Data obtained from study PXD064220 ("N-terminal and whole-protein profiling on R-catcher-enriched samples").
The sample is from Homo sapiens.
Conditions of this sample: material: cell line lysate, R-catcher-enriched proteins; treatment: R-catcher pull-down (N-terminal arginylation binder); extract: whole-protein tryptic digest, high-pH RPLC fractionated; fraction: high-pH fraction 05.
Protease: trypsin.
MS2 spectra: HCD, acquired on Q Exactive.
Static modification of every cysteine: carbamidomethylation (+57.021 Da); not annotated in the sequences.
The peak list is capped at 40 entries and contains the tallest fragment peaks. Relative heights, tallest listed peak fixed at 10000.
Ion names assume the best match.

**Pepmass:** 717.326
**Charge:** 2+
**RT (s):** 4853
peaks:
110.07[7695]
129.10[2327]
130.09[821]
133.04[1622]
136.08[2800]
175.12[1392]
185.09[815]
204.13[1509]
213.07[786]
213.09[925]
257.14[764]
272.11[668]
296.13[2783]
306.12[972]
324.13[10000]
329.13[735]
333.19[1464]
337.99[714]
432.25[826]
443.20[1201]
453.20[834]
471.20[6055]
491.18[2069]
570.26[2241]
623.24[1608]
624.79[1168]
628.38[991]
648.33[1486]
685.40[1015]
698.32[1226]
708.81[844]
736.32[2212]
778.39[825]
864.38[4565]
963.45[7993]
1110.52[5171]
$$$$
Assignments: y1+ (175.12), y4+ (623.24), y5+ (736.32), y6+ (864.38), y7+ (963.45), y8+ (1110.52), b3+ (324.13), b4+ (471.20), b5+ (570.26), b6+ (698.32), b3-H2O+ (306.12), a3+ (296.13), a4+ (443.20), p-NH3++ (708.81), H immonium (110.07), C(cam) immonium (133.04)
Putative IDs:
1. [+27.9949]-GTHFVQLCCQR: 80%
2. GT[+27.9949]HFVQLCCQR: 5%
Source protein: Methylcrotonoyl-CoA carboxylase beta chain, mitochondrial (MCCC2, Q9HCC0); Protein positions: 384-394; Organism: Homo sapiens